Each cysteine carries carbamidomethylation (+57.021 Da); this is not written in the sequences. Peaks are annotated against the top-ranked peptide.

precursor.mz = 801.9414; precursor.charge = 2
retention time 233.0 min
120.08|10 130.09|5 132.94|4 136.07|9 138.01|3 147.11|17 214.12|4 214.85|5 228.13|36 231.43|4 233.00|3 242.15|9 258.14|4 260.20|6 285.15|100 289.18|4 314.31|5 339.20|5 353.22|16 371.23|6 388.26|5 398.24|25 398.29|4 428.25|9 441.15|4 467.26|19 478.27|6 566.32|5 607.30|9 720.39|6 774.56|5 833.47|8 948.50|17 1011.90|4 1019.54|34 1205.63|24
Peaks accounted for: 147.11 [y1], 260.20 [y2], 478.27 [y4], 607.30 [y5], 720.39 [y6], 833.47 [y7], 948.50 [y8], 1019.54 [y9], 1205.63 [y11], 228.13 [b2], 285.15 [b3], 398.24 [b4], 130.09 [y1-NH3], 467.26 [b5-H2O], 566.32 [b6-H2O], 258.14 [internal GLS], 371.23 [internal IGLS]
Shortlist:
#1 [Carbamyl]-AIGLSVADLIESMLK [firm, 99%]
PTMs: carbamylation on the N-terminus | Formula: C70H123N17O23S | Calculated monoisotopic mass: 1601.8698 Da | Precursor mass error: -1.0 ppm | Explained intensity: 75% | Cleavages seen: 11 of 14 | Measured neutral mass: 1601.868 Da

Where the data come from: The material is from Homo sapiens. Conditions of this sample: material: glioblastoma cell line cells. Ions fragmented via HCD.